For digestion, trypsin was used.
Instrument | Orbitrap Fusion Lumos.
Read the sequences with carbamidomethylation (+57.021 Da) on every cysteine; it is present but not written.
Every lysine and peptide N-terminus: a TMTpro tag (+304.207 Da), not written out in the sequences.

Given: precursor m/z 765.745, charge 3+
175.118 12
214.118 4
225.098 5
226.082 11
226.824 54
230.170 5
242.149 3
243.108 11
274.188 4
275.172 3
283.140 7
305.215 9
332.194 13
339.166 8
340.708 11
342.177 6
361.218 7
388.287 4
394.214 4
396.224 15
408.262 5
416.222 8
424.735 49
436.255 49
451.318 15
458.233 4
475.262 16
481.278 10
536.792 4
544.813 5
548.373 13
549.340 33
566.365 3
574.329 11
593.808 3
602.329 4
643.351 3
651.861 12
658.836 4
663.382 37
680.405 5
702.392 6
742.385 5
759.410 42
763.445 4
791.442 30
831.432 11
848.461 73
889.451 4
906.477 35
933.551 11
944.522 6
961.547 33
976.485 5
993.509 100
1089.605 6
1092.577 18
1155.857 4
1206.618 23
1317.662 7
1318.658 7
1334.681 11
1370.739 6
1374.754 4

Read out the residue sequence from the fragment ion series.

The uncharged mass of the precursor at m/z 765.745 (3+) is 2294.213 Da.

Series: y; read from: C-terminus; start: water plus a proton (19.018):
y1 175.118: +156.100 = R
y2 274.188: +99.070 = V
y3 361.218: +87.030 = S
y4 475.262: +114.044 = N
y5 574.329: +99.067 = V
y6 702.392: +128.063 = Q
y7 759.410: +57.018 = G
y8 906.477: +147.067 = F
y9 993.509: +87.032 = S
y10 1092.577: +99.068 = V
y11 1206.618: +114.041 = N
y12 1334.681: +128.063 = Q
End of the y ladder to MH+: 960.54 = an open gap

b-ion ladder, read starting at the N-terminus, from a single proton (1.007):
b1 436.255: +435.248 = M with the terminal +304.21
b2 549.340: +113.085 = L/I
b3 663.382: +114.042 = N
b4 791.442: +128.060 = Q
b5 848.461: +57.019 = G
b6 961.547: +113.086 = L/I
b7 1089.605: +128.058 = Q

The peptide matched here is MLNQGLQNVSFGQVNSVR; its mass is calculated as 2294.213 Da. These steps cannot tell L from I.

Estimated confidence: 99%
Peak labels: 993.509 y9 | 848.461 b5 | 436.255 b1 | 759.410 y7 | 663.382 b3 | 906.477 y8 | 961.547 b6 | 549.340 b2 | 791.442 b4 | 1206.618 y11 | 1092.577 y10 | 475.262 y4 | 175.118 y1 | 831.432 b5-NH3 | 933.551 a6 | 574.329 y5 | 1334.681 y12 | 243.108 internal NQ | 305.215 intact tag | 1318.658 y12-NH3 iso1 | 1317.662 y12-NH3 | 361.218 y3 | 702.392 y6 | 1089.605 b7 | 342.177 internal QNV | 944.522 b6-NH3 | 408.262 a1 | 976.485 y9-NH3 | 742.385 y7-NH3 | 274.188 y2 | 458.233 y4-NH3 | 889.451 y8-NH3 | 214.118 internal NV | 658.836 y12-H2O++ | 763.445 a4 | 242.149 internal LQ